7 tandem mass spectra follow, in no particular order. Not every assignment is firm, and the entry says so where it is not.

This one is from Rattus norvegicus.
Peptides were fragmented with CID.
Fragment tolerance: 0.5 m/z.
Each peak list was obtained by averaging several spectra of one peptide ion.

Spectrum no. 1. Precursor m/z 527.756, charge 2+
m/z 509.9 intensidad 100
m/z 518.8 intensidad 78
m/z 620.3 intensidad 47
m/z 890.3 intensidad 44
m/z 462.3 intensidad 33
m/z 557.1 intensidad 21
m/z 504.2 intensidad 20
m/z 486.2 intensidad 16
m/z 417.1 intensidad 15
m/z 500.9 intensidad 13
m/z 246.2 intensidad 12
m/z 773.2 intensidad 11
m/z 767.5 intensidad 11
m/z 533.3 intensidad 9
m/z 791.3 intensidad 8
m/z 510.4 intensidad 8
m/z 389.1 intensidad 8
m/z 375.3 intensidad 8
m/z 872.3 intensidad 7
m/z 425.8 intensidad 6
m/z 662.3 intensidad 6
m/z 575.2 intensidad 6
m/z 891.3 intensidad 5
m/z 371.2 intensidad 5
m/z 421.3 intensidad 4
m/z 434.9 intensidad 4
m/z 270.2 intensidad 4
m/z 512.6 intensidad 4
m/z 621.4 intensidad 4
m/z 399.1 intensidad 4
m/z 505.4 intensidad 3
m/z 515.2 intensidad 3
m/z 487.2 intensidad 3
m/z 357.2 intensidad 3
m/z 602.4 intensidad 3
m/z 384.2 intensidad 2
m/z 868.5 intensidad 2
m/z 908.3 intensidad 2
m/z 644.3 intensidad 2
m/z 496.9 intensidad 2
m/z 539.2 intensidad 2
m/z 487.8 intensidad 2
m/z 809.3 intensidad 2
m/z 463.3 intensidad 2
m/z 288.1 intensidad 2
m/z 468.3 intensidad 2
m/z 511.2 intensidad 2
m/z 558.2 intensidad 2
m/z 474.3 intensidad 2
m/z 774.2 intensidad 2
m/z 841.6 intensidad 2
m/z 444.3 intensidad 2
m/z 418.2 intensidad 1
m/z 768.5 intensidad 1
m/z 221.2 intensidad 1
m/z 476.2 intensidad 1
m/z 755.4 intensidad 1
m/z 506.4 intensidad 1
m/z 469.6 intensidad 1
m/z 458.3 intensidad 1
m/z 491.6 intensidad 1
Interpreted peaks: 246.2 [y2]; 375.3 [y3]; 462.3 [y4]; 533.3 [y5]; 620.3 [y6]; 767.5 [y7]; 384.2 [y7 2+]; 868.5 [y8]; 434.9 [y8 2+]; 809.3 [b8]; 357.2 [y3-H2O]; 602.4 [y6-H2O]; 270.2 [b3-H2O]; 417.1 [b4-H2O]; 504.2 [b5-H2O]; 575.2 [b6-H2O]; 662.3 [b7-H2O]; 791.3 [b8-H2O]; 518.8 [precursor-H2O 2+]; 418.2 [b4-H2O isotope]; 463.3 [y4 isotope]; 505.4 [b5-H2O isotope]; 621.4 [y6 isotope]; 768.5 [y7 isotope]
What it could be:
* EGTFSASEVK (prob. 99%)
Calculated mass: 1053.4979 Da; Matched intensity: 49%; Bonds covered: 7 of 9

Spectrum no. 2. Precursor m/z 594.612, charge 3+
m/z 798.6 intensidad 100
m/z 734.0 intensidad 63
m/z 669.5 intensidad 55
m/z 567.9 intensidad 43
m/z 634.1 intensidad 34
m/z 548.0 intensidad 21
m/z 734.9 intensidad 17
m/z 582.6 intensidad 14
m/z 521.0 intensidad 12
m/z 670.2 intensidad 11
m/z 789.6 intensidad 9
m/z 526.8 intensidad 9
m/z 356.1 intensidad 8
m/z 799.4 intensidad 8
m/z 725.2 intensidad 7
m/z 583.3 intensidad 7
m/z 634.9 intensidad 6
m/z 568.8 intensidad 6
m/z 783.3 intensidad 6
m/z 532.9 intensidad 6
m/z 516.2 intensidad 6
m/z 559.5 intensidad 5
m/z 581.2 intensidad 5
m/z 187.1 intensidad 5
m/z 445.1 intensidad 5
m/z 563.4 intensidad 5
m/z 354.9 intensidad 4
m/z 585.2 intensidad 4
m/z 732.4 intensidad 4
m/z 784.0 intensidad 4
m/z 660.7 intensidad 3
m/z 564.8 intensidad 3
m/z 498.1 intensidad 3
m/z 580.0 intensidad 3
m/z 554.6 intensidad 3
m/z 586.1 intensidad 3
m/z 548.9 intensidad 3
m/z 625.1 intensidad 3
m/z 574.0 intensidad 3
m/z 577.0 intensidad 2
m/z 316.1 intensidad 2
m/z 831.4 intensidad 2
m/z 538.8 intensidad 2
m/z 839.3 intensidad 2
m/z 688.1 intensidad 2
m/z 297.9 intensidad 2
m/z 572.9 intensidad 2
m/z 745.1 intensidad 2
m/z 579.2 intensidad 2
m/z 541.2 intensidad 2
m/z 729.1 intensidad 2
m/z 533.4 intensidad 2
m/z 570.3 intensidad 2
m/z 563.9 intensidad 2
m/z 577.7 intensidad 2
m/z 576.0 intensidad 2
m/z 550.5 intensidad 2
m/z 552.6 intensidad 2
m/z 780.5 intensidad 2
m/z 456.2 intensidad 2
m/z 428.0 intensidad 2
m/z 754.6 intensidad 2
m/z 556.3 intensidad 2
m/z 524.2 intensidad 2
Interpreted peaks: 548.0 [y10 2+]; 634.1 [y12 2+]; 734.0 [y14 2+]; 798.6 [y15 2+]; 187.1 [b2]; 316.1 [b3]; 445.1 [b4]; 516.2 [b5]; 567.9 [b11 2+]; 789.6 [y15-H2O 2+]; 526.8 [y15-H2O 3+]; 670.2 [b7-H2O]; 669.5 [y13 2+ or b13 2+]
What it could be:
* DAEEAATGEC(+57.02)TTTLGKK (prob. 90%)
Calculated mass: 1780.8149 Da; Matched intensity: 64%; Bonds covered: 6 of 16

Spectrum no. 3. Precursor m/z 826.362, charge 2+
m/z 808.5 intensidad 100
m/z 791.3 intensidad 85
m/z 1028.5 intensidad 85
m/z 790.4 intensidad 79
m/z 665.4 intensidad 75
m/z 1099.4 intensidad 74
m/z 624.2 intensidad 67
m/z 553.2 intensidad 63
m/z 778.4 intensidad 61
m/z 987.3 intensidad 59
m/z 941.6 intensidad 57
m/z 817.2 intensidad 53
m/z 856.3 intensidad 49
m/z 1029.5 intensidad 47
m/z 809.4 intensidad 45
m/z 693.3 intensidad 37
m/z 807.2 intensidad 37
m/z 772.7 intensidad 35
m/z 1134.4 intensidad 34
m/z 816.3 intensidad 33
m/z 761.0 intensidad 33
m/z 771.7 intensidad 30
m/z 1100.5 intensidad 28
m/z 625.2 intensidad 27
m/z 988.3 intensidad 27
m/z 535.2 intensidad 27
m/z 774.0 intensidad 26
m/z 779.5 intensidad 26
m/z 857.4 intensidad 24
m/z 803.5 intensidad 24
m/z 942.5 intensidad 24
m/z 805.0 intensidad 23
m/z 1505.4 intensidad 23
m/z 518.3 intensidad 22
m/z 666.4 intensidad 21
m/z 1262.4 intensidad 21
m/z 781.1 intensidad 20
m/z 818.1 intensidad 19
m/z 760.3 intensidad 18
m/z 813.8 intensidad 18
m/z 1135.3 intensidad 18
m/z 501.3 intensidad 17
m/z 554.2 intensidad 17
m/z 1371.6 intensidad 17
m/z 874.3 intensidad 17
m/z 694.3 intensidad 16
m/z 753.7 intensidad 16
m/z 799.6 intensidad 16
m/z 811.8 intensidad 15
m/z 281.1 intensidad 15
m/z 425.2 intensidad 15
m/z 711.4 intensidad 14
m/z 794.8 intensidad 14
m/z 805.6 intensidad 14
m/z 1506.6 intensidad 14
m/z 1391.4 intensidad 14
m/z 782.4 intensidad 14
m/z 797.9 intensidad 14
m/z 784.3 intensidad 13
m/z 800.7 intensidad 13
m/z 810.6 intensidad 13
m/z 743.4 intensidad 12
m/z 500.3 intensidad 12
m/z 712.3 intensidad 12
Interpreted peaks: 518.3 [y4]; 665.4 [y5]; 778.4 [y6]; 941.6 [y7]; 1028.5 [y8]; 1099.4 [y9]; 1371.6 [y12]; 281.1 [b2]; 425.2 [b4]; 553.2 [b5]; 624.2 [b6]; 711.4 [b7]; 874.3 [b8]; 987.3 [b9]; 1134.4 [b10]; 1262.4 [b11]; 500.3 [y4-H2O]; 501.3 [y4-NH3]; 760.3 [y6-H2O]; 535.2 [b5-H2O]; 693.3 [b7-H2O]; 856.3 [b8-H2O]; 817.2 [precursor-H2O 2+]; 554.2 [b5 isotope]; 625.2 [b6 isotope]; 666.4 [y5 isotope]; 694.3 [b7-H2O isotope]; 779.5 [y6 isotope]; 857.4 [b8-H2O isotope]; 942.5 [y7 isotope]; 988.3 [b9 isotope]; 1029.5 [y8 isotope]; 1100.5 [y9 isotope]; 1135.3 [b10 isotope]
What it could be:
* C(+39.99)HGSQASYLFQQDK (prob. 99%)
Calculated mass: 1650.7097 Da; Matched intensity: 59%; Bonds covered: 9 of 13

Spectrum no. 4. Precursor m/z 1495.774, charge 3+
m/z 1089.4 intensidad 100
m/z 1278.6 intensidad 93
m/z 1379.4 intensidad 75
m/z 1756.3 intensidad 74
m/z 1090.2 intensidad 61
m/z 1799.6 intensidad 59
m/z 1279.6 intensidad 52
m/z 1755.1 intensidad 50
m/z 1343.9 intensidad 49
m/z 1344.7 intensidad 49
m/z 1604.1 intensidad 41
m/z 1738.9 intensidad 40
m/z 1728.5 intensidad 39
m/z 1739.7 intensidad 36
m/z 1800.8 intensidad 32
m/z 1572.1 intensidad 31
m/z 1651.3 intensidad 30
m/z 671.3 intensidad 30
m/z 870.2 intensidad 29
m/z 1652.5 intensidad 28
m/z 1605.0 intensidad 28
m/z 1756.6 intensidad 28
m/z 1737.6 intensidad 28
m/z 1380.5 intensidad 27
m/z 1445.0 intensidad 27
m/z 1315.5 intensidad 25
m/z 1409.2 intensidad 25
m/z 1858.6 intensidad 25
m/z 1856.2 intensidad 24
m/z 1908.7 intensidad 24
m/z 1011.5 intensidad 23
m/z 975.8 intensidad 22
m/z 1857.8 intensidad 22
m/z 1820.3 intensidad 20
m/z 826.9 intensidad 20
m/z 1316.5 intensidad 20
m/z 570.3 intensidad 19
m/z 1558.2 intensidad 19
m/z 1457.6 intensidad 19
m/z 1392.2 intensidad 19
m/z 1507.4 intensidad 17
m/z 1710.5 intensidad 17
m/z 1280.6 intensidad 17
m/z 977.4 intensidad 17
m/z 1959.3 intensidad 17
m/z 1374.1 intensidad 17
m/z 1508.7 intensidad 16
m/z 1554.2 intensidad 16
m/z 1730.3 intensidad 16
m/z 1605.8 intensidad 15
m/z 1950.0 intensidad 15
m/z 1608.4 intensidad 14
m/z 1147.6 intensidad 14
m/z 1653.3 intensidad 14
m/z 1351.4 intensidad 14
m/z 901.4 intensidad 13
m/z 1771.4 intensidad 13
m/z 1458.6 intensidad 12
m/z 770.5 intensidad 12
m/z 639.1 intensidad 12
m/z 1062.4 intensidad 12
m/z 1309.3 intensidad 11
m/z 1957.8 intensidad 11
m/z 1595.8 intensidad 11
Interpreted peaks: 570.3 [y6]; 671.3 [y7]; 770.5 [y8]; 1011.5 [y10]; 1278.6 [y13]; 1738.9 [y17]; 870.2 [y17 2+]; 1089.4 [y22 2+]; 1315.5 [y26 2+]; 1343.9 [y27 2+]; 1379.4 [y28 2+]; 1755.1 [y36 2+]; 1820.3 [y37 2+]; 1728.5 [b17]; 1799.6 [b18]; 1374.1 [b28 2+]; 1604.1 [b32 2+]; 1737.6 [b35 2+]; 1710.5 [b17-H2O]; 1279.6 [y13 isotope]
What it could be:
* GESLAC(+57.02)QTEPDGQAQGVAGPQLIGPTAISPYLPGIQIVTPGALGR (prob. 90%)
Calculated mass: 4484.3010 Da; Matched intensity: 45%; Bonds covered: 12 of 44

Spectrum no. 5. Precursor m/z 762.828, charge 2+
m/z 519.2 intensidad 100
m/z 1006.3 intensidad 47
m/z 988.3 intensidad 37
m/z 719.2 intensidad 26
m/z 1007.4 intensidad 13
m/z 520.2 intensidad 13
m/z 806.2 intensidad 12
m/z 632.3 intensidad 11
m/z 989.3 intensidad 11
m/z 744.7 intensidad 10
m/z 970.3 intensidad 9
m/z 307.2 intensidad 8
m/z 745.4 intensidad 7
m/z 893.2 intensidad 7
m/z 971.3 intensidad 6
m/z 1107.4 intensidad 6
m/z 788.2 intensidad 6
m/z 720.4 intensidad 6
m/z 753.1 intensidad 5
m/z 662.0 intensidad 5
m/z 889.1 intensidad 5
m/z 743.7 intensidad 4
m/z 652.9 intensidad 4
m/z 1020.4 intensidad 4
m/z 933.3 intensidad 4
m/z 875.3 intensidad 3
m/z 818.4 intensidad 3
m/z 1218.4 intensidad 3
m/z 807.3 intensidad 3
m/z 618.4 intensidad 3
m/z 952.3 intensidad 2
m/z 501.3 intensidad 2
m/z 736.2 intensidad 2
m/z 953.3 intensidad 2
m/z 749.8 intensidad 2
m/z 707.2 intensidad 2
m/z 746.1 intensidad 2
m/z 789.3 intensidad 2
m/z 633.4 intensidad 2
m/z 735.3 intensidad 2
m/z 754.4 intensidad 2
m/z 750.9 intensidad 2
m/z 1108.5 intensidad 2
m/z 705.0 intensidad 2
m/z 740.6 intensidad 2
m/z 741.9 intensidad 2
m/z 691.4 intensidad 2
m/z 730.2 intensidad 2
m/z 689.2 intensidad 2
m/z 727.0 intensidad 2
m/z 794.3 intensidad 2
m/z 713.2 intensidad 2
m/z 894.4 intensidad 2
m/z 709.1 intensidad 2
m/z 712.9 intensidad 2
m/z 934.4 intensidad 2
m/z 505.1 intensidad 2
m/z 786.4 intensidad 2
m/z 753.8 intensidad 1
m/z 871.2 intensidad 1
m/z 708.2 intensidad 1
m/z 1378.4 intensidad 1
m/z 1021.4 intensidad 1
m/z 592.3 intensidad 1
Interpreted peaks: 307.2 [y2]; 519.2 [y4]; 632.3 [y5]; 719.2 [y6]; 818.4 [y7]; 933.3 [y8]; 1020.4 [y9]; 1107.4 [y10]; 618.4 [y11 2+]; 505.1 [b5]; 707.2 [b7]; 806.2 [b8]; 893.2 [b9]; 1006.3 [b10]; 1378.4 [b13]; 788.2 [b8-H2O]; 875.3 [b9-H2O]; 988.3 [b10-H2O]; 520.2 [y4 isotope]; 633.4 [y5 isotope]; 807.3 [b8 isotope]; 934.4 [y8 isotope]; 1007.4 [b10 isotope]; 1021.4 [y9 isotope]; 1108.5 [y10 isotope]
What it could be:
* DSSQSSDVSLPDC(+57.02)K (prob. 99%)
Calculated mass: 1523.6410 Da; Matched intensity: 72%; Bonds covered: 10 of 13

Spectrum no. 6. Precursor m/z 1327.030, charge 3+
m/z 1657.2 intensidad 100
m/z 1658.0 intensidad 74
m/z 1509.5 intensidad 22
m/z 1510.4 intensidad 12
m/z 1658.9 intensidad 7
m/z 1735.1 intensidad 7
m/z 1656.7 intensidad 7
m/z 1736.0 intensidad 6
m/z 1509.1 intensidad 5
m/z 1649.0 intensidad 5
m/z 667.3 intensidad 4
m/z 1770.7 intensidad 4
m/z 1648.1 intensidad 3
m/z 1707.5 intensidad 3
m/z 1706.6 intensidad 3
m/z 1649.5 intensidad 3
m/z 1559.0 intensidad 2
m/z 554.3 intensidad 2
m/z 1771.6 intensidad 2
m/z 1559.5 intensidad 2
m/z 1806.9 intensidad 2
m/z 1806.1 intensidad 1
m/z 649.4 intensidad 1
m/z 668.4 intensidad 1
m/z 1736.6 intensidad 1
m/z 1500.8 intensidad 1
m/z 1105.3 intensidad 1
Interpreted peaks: 1509.5 [y27 2+]; 1559.0 [y28 2+]; 1657.2 [y30 2+]; 1706.6 [y31 2+]; 1735.1 [y32 2+]; 667.3 [b8]; 668.4 [b8 isotope]
What it could be:
* AIAIAAGVPVVPGTNSPINSLHEAHEFSNTYGFPIIFK (prob. 60%)

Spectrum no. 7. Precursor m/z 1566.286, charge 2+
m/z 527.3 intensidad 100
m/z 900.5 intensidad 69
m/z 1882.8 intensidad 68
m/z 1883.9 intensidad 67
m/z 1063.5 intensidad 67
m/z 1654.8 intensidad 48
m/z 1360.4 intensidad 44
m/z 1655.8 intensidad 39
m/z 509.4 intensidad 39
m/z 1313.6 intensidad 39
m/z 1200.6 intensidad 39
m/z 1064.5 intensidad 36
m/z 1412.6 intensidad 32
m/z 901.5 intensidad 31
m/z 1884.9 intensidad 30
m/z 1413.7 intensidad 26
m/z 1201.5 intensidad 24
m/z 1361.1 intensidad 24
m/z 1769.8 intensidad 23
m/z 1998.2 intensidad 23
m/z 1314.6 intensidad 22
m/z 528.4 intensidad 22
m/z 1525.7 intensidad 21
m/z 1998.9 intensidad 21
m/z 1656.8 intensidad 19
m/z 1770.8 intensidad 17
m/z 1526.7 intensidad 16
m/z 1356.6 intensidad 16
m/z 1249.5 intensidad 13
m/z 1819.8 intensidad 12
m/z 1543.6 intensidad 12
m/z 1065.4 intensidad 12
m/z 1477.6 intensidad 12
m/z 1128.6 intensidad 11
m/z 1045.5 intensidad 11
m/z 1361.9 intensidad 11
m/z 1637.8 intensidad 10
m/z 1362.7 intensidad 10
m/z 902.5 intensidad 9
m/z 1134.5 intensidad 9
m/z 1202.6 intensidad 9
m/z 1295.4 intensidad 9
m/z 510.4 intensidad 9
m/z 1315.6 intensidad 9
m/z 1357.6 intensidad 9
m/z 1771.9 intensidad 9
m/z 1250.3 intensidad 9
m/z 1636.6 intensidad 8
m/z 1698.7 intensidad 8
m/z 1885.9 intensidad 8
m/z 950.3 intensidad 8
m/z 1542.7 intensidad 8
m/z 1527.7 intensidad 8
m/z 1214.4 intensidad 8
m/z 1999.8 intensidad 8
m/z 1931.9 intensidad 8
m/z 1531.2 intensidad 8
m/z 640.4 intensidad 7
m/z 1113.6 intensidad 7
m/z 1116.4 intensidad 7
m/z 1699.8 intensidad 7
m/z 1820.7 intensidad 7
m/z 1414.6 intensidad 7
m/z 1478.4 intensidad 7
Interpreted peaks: 527.3 [y5]; 640.4 [y6]; 900.5 [y8]; 1200.6 [y10]; 1313.6 [y11]; 1412.6 [y12]; 1525.7 [y13]; 1654.8 [y14]; 1769.8 [y15]; 1882.8 [y16]; 1998.2 [y17]; 1360.4 [y24 2+]; 1531.2 [y27 2+]; 1134.5 [b11]; 1249.5 [b12]; 1477.6 [b14]; 1931.9 [b18]; 1637.8 [y14-NH3]; 1116.4 [b11-H2O]; 1045.5 [b10-H2O or y9-H2O]; 1063.5 [y9 or b10]; 528.4 [y5 isotope]; 901.5 [y8 isotope]; 1201.5 [y10 isotope]; 1250.3 [b12 isotope]; 1314.6 [y11 isotope]; 1413.7 [y12 isotope]; 1478.4 [b14 isotope]; 1526.7 [y13 isotope]; 1655.8 [y14 isotope]; 1770.8 [y15 isotope]; 1883.9 [y16 isotope]
What it could be:
* ALIDMYAEGVADLDEIVLHYPYIPPGEK (prob. 99%)
Calculated mass: 3130.5573 Da; Matched intensity: 70%; Bonds covered: 13 of 27